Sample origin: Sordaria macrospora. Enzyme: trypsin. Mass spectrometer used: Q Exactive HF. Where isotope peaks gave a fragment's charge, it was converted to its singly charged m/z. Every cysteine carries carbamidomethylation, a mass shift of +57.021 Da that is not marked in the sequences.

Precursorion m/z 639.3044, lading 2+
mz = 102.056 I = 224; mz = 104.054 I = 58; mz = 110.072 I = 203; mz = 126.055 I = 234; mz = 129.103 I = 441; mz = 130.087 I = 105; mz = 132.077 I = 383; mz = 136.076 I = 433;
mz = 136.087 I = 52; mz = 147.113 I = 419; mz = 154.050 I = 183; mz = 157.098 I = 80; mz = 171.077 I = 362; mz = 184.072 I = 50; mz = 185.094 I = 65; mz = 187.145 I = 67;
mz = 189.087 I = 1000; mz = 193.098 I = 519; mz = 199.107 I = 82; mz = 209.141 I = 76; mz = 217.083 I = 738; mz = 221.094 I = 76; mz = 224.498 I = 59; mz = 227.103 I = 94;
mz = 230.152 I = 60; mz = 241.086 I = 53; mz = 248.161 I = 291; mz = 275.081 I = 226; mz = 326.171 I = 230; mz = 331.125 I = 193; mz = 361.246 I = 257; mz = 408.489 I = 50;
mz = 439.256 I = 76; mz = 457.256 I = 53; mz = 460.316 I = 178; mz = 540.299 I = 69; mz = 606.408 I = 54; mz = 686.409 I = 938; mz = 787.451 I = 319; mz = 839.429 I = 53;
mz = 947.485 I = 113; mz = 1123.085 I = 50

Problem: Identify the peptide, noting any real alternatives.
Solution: SENCTPEVLTK (prob. 99%)

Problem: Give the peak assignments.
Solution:
ion	m/z
Imm-E	102.06
y1-H2O	129.10
y1-NH3	130.09
y1	147.11
a2	189.09
internal-TP	199.11
b2	217.08
internal-PE	227.10
y2-H2O	230.15
y2	248.16
internal-NC	275.08
internal-PEV	326.17
b3	331.13
y3	361.25
internal-PEVL	439.26
y4	460.32
y6	686.41
y7	787.45
y8	947.49

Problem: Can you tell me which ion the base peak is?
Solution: The annotation at m/z 189.087 is a2, which stands for the first 2 residues (SE), charge 1+, minus CO.

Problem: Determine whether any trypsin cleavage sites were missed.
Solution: No.

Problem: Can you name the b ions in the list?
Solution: b2 and b3.